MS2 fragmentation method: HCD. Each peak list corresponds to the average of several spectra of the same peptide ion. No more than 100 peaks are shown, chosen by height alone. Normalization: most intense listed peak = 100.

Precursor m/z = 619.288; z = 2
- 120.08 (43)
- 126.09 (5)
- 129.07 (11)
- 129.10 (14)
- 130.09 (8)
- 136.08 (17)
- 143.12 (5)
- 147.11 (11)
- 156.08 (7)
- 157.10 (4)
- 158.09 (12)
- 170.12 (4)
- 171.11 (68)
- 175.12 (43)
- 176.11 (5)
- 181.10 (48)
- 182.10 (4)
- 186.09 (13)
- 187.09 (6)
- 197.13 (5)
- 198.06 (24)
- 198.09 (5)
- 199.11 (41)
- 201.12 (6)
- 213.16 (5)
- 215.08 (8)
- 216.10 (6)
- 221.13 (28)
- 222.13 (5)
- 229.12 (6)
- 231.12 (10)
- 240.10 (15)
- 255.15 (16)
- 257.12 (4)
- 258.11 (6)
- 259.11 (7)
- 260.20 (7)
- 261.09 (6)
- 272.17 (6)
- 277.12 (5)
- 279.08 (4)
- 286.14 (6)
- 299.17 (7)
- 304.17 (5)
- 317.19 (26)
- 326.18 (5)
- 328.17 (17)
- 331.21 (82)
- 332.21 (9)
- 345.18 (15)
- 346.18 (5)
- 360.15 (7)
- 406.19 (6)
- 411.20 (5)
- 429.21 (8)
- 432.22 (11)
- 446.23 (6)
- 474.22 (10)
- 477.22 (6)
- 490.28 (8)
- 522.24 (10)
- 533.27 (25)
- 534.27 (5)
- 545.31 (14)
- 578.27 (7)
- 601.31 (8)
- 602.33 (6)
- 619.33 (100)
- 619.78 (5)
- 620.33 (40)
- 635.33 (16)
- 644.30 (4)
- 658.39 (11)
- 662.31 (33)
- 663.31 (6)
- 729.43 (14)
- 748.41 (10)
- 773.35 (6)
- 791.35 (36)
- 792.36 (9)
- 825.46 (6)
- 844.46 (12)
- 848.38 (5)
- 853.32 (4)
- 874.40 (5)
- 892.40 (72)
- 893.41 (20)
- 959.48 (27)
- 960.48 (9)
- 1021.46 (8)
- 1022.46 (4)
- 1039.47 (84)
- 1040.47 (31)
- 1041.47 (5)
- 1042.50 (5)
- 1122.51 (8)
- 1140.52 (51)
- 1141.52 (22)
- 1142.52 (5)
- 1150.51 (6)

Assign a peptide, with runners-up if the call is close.
PTFTEESDGVR (almost certain)

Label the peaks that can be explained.
imm. F at 120.08 | int(GV-CO) at 129.10 | int(GV) at 157.10 | y1-NH3 at 158.09 | a2 at 171.11 | y1 at 175.12 | b2-H2O at 181.10 | b2-H2O isotope at 182.10 | b2 at 199.11 | b3-H2O at 328.17 | y3 at 331.21 | y3 isotope at 332.21 | b3 at 346.18 | b4-H2O at 429.21 | y4 at 446.23 | y5 at 533.27 | y5 isotope at 534.27 | y6-H2O at 644.30 | y6 at 662.31 | y6 isotope at 663.31 | y7-H2O at 773.35 | y7 at 791.35 | y7 isotope at 792.36 | y8-H2O at 874.40 | y8 at 892.40 | y8 isotope at 893.41 | y9-H2O at 1021.46 | y9-H2O isotope at 1022.46 | y9 at 1039.47 | y9 isotope at 1040.47 | y9 2nd isotope at 1041.47 | y10-H2O at 1122.51 | y10 at 1140.52 | y10 isotope at 1141.52 | y10 2nd isotope at 1142.52

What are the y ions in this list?
y1, y3, y4, y5, y6, y7, y8, y9 and y10.

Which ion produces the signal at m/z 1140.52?
The peak at m/z 1140.52 is y10: the last 10 residues (TFTEESDGVR), charge 1+.

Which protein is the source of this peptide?
UPF0381 protein YfcZ (yfcZ, P0AD33), residues 63 to 73.